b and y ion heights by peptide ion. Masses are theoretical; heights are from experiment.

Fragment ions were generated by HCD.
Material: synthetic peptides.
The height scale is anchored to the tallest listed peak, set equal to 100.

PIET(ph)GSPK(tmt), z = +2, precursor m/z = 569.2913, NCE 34
[
211.144 [30] (b2)
340.187 [22] (b3)
376.276 [11] (y1)
464.223 [3] (y6²⁺)
473.328 [100] (y2)
521.201 [2] (b4)
617.382 [35] (y4)
665.254 [7] (b6)
798.396 [2] (y5)
]

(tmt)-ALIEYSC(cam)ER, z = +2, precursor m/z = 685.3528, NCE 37
[
175.119 [86] (y1)
301.207 [71] (b1)
304.162 [9] (y2)
414.291 [72] (b2)
464.192 [7] (y3)
527.375 [50] (b3)
551.224 [12] (y4)
656.418 [100] (b4)
714.288 [51] (y5)
819.481 [29] (b5)
843.330 [29] (y6)
906.513 [20] (b6)
956.414 [35] (y7)
1066.544 [8] (b7)
1069.498 [41] (y8)
]

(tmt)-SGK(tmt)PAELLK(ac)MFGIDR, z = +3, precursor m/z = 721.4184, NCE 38
[
175.119 [92] (y1)
290.146 [5] (y2)
317.202 [10] (b1)
366.244 [38] (b3²⁺)
374.224 [4] (b2)
403.230 [2] (y3)
414.771 [2] (b4²⁺)
450.289 [21] (b5²⁺)
454.737 [2] (y7²⁺)
460.251 [15] (y4)
514.811 [90] (b6²⁺)
571.353 [65] (b7²⁺)
607.320 [24] (y5)
627.895 [47] (b8²⁺)
712.948 [100] (b9²⁺)
731.482 [11] (b3)
738.360 [31] (y6)
778.468 [30] (b10²⁺)
852.002 [11] (b11²⁺)
880.513 [15] (b12²⁺)
895.016 [3] (y13²⁺)
908.466 [29] (y7)
923.527 [12] (y14²⁺)
994.568 [20] (b14²⁺)
1021.550 [18] (y8)
1028.614 [6] (b6)
1134.634 [16] (y9)
1141.698 [4] (b7)
1254.782 [4] (b8)
1263.677 [5] (y10)
1431.766 [19] (y12)
]

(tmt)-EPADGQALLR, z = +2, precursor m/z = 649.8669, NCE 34
[
175.119 [38] (y1)
288.203 [3] (y2)
359.213 [100] (b1)
401.287 [3] (y3)
456.266 [4] (b2)
470.764 [5] (y9²⁺)
472.324 [3] (y4)
527.303 [7] (b3)
642.330 [64] (b4)
657.404 [90] (y6)
699.351 [4] (b5)
772.431 [7] (y7)
827.410 [9] (b6)
843.468 [4] (y8)
898.447 [21] (b7)
940.521 [86] (y9)
1011.531 [12] (b8)
1124.615 [8] (b9)
]

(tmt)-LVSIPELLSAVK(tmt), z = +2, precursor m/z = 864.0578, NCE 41
[
343.254 [54] (b1)
376.276 [39] (y1)
442.323 [44] (b2)
475.344 [19] (y2)
529.355 [100] (b3)
546.381 [16] (y3)
633.413 [24] (y4)
642.439 [31] (b4)
746.497 [12] (y5)
859.581 [9] (y6)
868.534 [11] (b6)
981.618 [6] (b7)
988.624 [3] (y7)
1085.677 [39] (y8)
1094.702 [3] (b8)
1181.734 [2] (b9)
1198.761 [2] (y9)
1252.771 [1] (b10)
1285.793 [5] (y10)
1384.861 [3] (y11)
]

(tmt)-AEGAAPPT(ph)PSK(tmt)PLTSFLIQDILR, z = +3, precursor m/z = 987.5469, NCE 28
[
175.119 [2] (y1)
301.207 [1] (b1)
401.287 [4] (y3)
430.250 [3] (b2)
558.308 [4] (b4)
629.346 [19] (b5)
773.408 [7] (b11²⁺)
887.045 [3] (y13²⁺)
979.088 [100] (y15²⁺)
1004.465 [2] (b8)
1118.121 [2] (y17²⁺)
1166.648 [6] (y18²⁺)
1415.826 [6] (y12)
]

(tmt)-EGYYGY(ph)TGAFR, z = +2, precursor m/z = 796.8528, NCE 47
[
175.119 [100] (y1)
322.187 [19] (y2)
359.213 [48] (b1)
393.224 [9] (y3)
416.234 [48] (b2)
450.246 [18] (y4)
551.294 [59] (y5)
579.298 [56] (b3)
742.361 [27] (b4)
799.382 [50] (b5)
851.345 [5] (y7)
1014.408 [8] (y8)
1042.412 [7] (b6)
1200.481 [3] (b8)
1234.493 [3] (y10)
]